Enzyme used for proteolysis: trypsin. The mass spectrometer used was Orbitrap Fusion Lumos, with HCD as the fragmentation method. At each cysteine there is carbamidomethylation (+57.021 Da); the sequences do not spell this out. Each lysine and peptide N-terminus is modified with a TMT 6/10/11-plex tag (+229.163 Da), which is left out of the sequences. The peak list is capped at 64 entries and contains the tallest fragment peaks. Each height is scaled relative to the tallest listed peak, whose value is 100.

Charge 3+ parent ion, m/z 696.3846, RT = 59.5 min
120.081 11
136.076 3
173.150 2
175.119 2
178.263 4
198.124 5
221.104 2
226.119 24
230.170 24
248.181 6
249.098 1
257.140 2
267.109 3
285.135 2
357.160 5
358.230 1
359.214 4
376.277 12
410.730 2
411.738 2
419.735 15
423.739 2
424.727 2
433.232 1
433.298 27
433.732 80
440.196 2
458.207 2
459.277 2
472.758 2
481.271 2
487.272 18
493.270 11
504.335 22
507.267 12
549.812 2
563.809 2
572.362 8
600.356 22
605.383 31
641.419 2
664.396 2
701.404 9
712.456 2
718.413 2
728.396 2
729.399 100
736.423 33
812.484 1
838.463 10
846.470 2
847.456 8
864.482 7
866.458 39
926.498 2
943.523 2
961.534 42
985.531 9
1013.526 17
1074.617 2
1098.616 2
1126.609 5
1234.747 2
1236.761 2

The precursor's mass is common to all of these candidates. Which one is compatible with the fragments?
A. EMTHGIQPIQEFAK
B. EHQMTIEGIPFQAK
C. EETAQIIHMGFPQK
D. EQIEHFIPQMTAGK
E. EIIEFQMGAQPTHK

(D)
The number of matched b and y ions is 2 for A, 2 for B, 3 for C, 19 for D and 2 for E.

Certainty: very high, 99%
Ion assignments: 120.081 [imm. F], 198.124 [PQ-CO internal], 226.119 [PQ internal], 230.170 [whole tag], 249.098 [EH-H2O internal], 257.140 [HF-CO internal], 267.109 [EH internal], 285.135 [HF internal], 357.160 [PQM internal], 359.214 [b_1], 376.277 [y_1], 423.739 [y_6-H2O(2+)], 424.727 [b_5-H2O(2+)], 433.298 [y_2], 433.732 [b_5(2+)], 458.207 [PQMT internal], 459.277 [a_2], 472.758 [y_7-NH3(2+)], 481.271 [y_7(2+)], 487.272 [b_2], 504.335 [y_3], 507.267 [b_6(2+)], 563.809 [b_7(2+)], 572.362 [a_3], 600.356 [b_3], 605.383 [y_4], 701.404 [a_4], 718.413 [y_5-H2O], 729.399 [b_4], 736.423 [y_5], 838.463 [a_5], 846.470 [y_6-H2O], 847.456 [y_6-NH3], 864.482 [y_6], 866.458 [b_5], 943.523 [y_7-H2O], 961.534 [y_7], 985.531 [a_6], 1013.526 [b_6], 1074.617 [y_8], 1098.616 [a_7], 1126.609 [b_7]